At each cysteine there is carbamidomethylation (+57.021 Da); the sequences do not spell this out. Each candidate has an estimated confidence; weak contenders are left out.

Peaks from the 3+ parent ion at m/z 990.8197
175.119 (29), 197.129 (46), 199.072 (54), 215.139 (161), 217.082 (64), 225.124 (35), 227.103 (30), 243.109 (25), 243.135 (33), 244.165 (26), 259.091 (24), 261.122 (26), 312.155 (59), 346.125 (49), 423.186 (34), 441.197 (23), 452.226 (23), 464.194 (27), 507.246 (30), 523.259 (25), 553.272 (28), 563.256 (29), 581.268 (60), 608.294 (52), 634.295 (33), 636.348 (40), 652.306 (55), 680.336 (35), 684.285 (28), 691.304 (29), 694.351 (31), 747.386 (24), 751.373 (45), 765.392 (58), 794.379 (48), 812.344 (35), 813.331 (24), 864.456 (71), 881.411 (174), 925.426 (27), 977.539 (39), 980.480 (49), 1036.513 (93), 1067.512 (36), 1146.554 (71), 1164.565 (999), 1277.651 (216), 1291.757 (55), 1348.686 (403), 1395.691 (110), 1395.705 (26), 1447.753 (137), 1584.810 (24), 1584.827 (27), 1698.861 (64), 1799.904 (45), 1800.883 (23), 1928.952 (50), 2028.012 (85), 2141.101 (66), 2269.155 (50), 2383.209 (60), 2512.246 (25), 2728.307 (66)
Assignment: ELSEENQLVETGGHVALPSVSWTSSGTR, almost certain
Mods: none; Share of listed intensity explained: 76%; Bond coverage: 20 of 27
Annotated peaks: 1164.565 is y11 | 1348.686 is y13 | 1277.651 is y12 | 881.411 is y8 | 215.139 is a2 | 1447.753 is y14 | 1036.513 is b20-H2O++ | 2028.012 is y20 | 1146.554 is y11-H2O | 2141.101 is y21 | 2728.307 is y26 | 217.082 is SE internal | 1698.861 is y17 | 2383.209 is y23 | 312.155 is b3-H2O | 199.072 is SE-H2O internal | 608.294 is y6 | 2269.155 is y22 | 1928.952 is y19 | 346.125 is SEE internal | 980.480 is y9 | 794.379 is y7 | 1799.904 is y18 | 1067.512 is y10 | 812.344 is b7-H2O | 225.124 is b2-H2O | 243.135 is b2 | 175.119 is y1 | 684.285 is b6-H2O | 925.426 is b8-H2O | 2512.246 is y24 | 243.109 is NQ internal | 1584.810 is y15 | 813.331 is b7-NH3 | 259.091 is EE internal | 441.197 is b4-H2O

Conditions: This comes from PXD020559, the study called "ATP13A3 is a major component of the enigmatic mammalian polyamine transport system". Source species: Cricetulus griseus. Sample details: strain: CHO cells; material: cells; extract: membrane fraction. Proteins were subjected to digestion with trypsin. Which instrument? Q Exactive HF. Multiply charged fragments may be listed at their singly charged m/z, since the data were charge-deconvoluted.